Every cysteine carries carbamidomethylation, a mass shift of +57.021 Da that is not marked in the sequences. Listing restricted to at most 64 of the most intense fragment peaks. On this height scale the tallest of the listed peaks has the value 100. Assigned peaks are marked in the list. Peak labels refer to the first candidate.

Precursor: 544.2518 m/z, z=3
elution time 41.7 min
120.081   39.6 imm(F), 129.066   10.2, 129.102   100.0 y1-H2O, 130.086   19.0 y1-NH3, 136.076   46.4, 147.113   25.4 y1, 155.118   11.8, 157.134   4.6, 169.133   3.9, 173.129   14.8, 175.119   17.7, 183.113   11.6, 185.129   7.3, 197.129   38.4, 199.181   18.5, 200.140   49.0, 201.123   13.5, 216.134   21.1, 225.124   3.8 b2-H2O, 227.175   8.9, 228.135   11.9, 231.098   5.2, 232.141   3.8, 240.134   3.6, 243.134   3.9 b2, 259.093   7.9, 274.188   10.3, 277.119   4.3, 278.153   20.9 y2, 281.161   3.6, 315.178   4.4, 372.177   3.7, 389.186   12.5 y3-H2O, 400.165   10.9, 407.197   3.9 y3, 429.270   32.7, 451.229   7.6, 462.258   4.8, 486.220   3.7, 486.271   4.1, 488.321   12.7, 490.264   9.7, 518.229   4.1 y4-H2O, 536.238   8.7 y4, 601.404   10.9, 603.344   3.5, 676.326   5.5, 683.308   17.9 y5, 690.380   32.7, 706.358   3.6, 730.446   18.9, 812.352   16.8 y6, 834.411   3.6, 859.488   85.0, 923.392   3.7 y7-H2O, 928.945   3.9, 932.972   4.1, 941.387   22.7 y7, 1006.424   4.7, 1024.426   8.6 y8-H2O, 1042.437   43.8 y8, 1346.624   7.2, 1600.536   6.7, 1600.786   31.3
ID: ELMSKTEEFEEMK [99%]
PTMs: none
Monoisotopic mass: 1629.7266 Da
Mass error: +4.3 ppm
Explained intensity: 36%
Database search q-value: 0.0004
Observed mass: 1629.734 Da
Residues the ladder does not order: E1-L2, M3-K5

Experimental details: The sample was sourced from Schistosoma mansoni. Adult worms perfused from mice at 45 days, fixed in RNAlater, microdissected; sonicated, RapiGest denaturation, reduction/alkylation, trypsin digestion; nano-LC-MS/MS DDA on Q Exactive HF, Orbitrap Fusion (CID/HCD) or Q Exactive (geLC). Proteins were proteolysed with trypsin.